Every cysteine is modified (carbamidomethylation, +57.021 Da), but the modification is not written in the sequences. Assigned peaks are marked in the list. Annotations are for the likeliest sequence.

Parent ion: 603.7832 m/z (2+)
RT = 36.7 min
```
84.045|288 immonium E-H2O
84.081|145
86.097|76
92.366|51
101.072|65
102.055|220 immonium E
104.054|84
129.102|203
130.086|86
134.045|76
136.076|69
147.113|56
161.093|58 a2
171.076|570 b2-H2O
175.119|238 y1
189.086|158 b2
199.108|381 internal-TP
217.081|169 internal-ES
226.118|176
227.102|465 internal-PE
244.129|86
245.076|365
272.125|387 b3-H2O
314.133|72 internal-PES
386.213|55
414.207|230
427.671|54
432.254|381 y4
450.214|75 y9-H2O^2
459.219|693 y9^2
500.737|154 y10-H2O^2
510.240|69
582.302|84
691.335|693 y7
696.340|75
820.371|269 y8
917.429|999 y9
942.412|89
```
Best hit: STTPESGDAVSR (prob. 99%)
Mods: none
Monoisotopic mass: 1205.5524 Da
Error: -0.5 ppm
Share of listed intensity explained: 74%
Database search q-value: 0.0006
Organism: Glycine max
Precursor neutral mass: 1205.552 Da
Order not fixed by the main ion series: S1-T2, S6-D8, A9-S11

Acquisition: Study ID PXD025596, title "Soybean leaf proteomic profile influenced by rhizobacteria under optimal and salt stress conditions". The material is from Glycine max. Soybean seeds were inoculated with the rhizobacteria Rhizobium sp. SL42, Hydrogenophaga sp. SL48, or both, with or without Bradyrhizobium japonicum, and grown under optimal or 150 mM NaCl conditions. Leaf proteomes were compared between inoculated and control plants to study growth promotion and salt stress responses. Experimental condition: material: leaf; setting: growth chamber, vermiculite; time: 28 days after planting. Proteolytic enzyme: trypsin. The instrument in this experiment was Q Exactive HF.